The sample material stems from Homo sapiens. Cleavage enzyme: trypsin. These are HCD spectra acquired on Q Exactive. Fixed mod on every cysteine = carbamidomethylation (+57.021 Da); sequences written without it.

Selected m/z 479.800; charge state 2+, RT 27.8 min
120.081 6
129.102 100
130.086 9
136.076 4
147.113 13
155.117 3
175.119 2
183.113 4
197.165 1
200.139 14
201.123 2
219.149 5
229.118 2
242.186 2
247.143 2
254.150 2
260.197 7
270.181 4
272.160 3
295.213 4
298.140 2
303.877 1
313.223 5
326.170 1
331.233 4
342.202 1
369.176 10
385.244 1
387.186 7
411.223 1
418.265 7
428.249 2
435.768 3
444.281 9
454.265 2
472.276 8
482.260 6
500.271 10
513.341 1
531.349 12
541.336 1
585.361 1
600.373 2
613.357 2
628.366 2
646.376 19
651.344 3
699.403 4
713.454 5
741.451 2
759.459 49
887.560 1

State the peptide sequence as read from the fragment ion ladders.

The 2+ precursor ion, m/z 479.800, has neutral mass 957.585 Da.

y ladder, read from the C-terminal end, beginning with water plus a proton (19.018):
y1 147.113: +128.095 = K
y2 260.197: +113.084 = L/I
y3 331.233: +71.036 = A
y4 418.265: +87.032 = S
y5 531.349: +113.084 = L/I
y6 646.376: +115.027 = D
y7 759.459: +113.083 = L/I
y8 887.560: +128.101 = K
Step from the last y ion to MH+: 71.03 = A

Stepping through the b ions from the N-terminus, beginning from a proton (1.007):
b2 200.139: +199.132 = a gap (could be A + K, in either order)
b3 313.223: +113.084 = L/I
b4 428.249: +115.026 = D
b5 541.336: +113.087 = L/I
b6 628.366: +87.030 = S
b7 699.403: +71.037 = A
MH+ - H2O - last b ion: 241.18 = a gap (could be K + L/I, in either order)

The spectrum matches AKLDISAIK, whose calculated mass is 957.586 Da. These steps cannot tell L from I.

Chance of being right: 99%
Ions assigned: y1-H2O+ = 129.102, y1-NH3+ = 130.086, y1+ = 147.113, b2-NH3+ = 183.113, b2+ = 200.139, y4-NH3++ = 201.123, LD internal = 229.118, y2-H2O+ = 242.186, ISA-H2O internal = 254.150, y2+ = 260.197, ISA internal = 272.160, b3-H2O+ = 295.213, b3+ = 313.223, y3+ = 331.233, LDI internal = 342.202, ISAI internal = 385.244, DISA internal = 387.186, b4-NH3+ = 411.223, y4+ = 418.265, b4+ = 428.249, y8-NH3++ = 435.768, y8++ = 444.281, y5-H2O+ = 513.341, y5+ = 531.349, b5+ = 541.336, a6+ = 600.373, b6+ = 628.366, y6+ = 646.376, b7+ = 699.403, y7-H2O+ = 741.451, y7+ = 759.459, y8+ = 887.560